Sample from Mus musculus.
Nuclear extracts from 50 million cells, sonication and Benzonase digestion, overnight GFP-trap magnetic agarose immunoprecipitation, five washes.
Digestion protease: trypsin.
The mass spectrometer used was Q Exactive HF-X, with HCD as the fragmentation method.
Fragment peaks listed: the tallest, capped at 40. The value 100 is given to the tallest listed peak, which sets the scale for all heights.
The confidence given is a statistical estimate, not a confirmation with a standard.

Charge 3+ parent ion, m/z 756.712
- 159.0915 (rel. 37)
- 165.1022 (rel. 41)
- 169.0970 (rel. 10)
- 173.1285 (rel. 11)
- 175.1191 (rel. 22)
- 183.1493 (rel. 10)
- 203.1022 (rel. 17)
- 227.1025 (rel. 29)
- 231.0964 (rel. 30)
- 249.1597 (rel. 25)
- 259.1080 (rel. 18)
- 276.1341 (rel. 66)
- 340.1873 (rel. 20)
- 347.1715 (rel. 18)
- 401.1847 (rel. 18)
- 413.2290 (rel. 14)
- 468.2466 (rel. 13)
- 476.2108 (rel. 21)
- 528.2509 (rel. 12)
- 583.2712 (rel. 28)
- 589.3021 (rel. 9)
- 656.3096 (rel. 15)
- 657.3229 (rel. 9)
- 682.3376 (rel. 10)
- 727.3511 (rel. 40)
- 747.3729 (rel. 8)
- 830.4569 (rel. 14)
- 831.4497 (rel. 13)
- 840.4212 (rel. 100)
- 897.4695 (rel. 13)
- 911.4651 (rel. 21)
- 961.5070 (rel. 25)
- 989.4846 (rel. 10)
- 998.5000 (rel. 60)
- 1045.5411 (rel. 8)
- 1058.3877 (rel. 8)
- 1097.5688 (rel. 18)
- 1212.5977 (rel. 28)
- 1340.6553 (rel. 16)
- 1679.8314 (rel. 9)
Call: FQAEIPELQDVSALAQDTHR 0.99
Mods: none | Formula: C98H154N28O34 | Calculated monoisotopic mass: 2267.1182 Da | Bond coverage: 14 of 19 | Source protein: Transcriptional-regulating factor 1 (Trerf1, Q8BXJ2) | Residues: 793-812 | Protein's organism: Mus musculus | Observed mass: 2267.114 Da
Annotated peaks:
* 175.1191 = y1
* 227.1025 = int PE
* 259.1080 = b2-NH3
* 276.1341 = b2
* 340.1873 = int EIP
* 347.1715 = b3
* 413.2290 = y3
* 468.2466 = int PELQ
* 476.2108 = b4
* 528.2509 = y4
* 583.2712 = int PELQD
* 589.3021 = b5
* 656.3096 = y5
* 682.3376 = int PELQDV
* 727.3511 = y6
* 911.4651 = y8
* 998.5000 = y9
* 1097.5688 = y10
* 1212.5977 = y11
* 1340.6553 = y12
* 1679.8314 = y15